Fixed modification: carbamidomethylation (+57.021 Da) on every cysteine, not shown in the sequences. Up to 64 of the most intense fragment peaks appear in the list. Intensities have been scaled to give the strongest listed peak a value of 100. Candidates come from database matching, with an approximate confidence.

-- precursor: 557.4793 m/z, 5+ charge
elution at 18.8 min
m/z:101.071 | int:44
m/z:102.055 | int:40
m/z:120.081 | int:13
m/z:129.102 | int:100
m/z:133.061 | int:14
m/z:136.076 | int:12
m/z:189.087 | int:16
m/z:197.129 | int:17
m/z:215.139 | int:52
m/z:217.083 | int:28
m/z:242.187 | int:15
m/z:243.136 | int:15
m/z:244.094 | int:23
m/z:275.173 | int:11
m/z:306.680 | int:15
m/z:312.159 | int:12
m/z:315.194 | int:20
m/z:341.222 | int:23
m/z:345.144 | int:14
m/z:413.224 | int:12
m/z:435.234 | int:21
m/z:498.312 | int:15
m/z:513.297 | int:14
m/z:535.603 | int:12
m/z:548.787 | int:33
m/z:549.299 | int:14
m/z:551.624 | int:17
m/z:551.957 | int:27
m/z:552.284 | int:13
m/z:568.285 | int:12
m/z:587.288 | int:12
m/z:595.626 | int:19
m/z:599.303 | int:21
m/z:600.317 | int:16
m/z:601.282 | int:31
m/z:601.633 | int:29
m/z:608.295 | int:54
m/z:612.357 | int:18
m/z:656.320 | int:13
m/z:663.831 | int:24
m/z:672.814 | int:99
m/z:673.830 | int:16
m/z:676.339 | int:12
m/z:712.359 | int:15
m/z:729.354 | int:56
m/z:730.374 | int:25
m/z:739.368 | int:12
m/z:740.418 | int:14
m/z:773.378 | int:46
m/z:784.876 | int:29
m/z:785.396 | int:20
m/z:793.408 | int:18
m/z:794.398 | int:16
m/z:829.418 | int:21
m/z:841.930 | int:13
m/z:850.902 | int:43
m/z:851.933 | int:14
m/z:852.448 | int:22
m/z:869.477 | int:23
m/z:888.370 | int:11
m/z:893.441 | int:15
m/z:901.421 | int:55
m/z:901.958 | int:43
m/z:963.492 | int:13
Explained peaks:
y2 +QK	275.173
y9++	608.295
y10++ +E	672.814
y11++ +L	729.354
y13++ +DQ	850.902
y14++ +T	901.421
y14+++	601.282
b2 +LK	242.187
b4 +QQ	498.312
b5 +N	612.357
b5++	306.680
b6 +Q	740.418
b7++ +E	435.234
b11++	663.831
y1-H2O	129.102
y12-NH3++	784.876
int. TDQ	345.144
Imm-Q	101.071
Imm-E	102.055
Leading candidate: LKQQNQEITDQLEEEKKECHQK 99%
Modified residues: only the fixed ones | Elemental formula: C115H191N35O43S | Calculated monoisotopic mass: 2782.3556 Da | Share of listed intensity explained: 45% | Cleavages seen: 11 of 21 | Protein: Golgin subfamily A member 2 (GOLGA2, Q08379) | Measured neutral mass: 2782.360 Da

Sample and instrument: The sample was obtained from Homo sapiens. Digestion was done with trypsin. Which fragmentation method? HCD.